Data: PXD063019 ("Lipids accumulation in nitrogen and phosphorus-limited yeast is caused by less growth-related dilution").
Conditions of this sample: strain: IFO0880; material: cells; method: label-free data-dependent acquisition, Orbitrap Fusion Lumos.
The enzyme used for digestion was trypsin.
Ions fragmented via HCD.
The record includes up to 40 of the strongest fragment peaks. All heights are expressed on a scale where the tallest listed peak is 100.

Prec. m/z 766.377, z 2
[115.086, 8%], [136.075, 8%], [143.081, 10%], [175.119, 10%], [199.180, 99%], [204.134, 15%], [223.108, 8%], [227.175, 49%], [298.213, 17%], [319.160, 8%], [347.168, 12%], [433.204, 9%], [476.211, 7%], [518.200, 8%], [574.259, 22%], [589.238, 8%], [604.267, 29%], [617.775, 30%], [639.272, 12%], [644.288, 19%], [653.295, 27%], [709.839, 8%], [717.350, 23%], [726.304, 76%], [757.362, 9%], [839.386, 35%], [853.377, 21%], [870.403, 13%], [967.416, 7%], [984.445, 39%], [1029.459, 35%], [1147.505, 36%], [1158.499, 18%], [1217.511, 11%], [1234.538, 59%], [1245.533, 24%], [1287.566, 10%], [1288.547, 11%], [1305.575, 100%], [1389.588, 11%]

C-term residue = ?
K, that is, lysine.

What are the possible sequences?
LIASYNH[Oxidation]LGNNDGK (highly likely, 90%)

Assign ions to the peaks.
1305.575 y12, 199.180 a2, 1234.538 y11, 227.175 b2, 984.445 y9, 1147.505 y10, 617.775 y11 2+, 604.267 y6, 653.295 y12 2+, 717.350 y7, 574.259 y10 2+, 853.377 y8-NH3, 644.288 y12-H2O 2+, 298.213 b3, 204.134 y2, 870.403 y8, 1288.547 y12-NH3, 1217.511 y11-NH3, 1287.566 y12-H2O, 433.204 y4, 136.075 imm Y, 518.200 internal SYNH[Oxidation], 709.839 y13 2+, 319.160 y3, 967.416 y9-NH3

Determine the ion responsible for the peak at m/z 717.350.
The signal at m/z 717.350 is annotated y7: the last 7 residues (LGNNDGK), charge 1+.

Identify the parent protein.
Inositol-3-phosphate synthase (RHTO0S_16e04588g, A0A061BME0, Rhodotorula toruloides), residues 388 to 401 (not unique: other genes encoding it, 2).

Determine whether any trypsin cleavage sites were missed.
No site was missed.

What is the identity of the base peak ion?
The peak at m/z 1305.575 comes from y12, that is, the last 12 residues (ASYNHLGNNDGK), charge 1+.